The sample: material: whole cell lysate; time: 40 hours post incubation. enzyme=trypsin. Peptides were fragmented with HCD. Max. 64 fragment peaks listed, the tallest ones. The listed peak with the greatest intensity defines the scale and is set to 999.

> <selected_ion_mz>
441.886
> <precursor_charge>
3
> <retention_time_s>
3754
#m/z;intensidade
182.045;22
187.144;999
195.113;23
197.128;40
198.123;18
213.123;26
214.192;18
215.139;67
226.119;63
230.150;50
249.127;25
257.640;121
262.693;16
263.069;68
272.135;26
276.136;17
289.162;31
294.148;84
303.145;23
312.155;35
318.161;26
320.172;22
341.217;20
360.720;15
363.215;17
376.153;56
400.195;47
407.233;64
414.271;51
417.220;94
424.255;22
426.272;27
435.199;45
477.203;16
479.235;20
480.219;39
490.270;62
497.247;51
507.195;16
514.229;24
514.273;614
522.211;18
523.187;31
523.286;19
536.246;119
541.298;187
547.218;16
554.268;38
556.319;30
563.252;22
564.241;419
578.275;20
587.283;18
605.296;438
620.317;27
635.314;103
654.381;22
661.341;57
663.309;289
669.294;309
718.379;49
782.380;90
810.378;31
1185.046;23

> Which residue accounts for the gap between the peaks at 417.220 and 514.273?
For a gap of 97.053, the match is proline (P), with residue mass 97.053.

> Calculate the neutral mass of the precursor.
Multiplying (m/z − 1.00728) by 3 gives a neutral mass of 1322.636 Da.

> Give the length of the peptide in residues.
Peptide length = 10 residues.

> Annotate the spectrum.
- 289.16: y2
- 417.22: y3
- 514.27: y4
- 257.64: y4++
- 661.34: y5
- 320.17: b2
- 435.20: b3
- 564.24: b4
- 663.31: b5
- 810.38: b6
- 272.14: y2-NH3
- 400.20: y3-NH3
- 497.25: y4-NH3
- 249.13: y4-NH3++
- 303.15: b2-NH3
- 547.22: b4-NH3
- 536.25: a4
- 635.31: a5

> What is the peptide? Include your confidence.
YRDEVFPQNR (0.99)
Probably mixed in: TIDM(+15.99)LM(+15.99)K, charge 2, m/z 442.22; its peaks: b2 215.14, y2 294.15, y3 407.23, b4 477.20, y4 554.27, y5 669.29, y6 782.38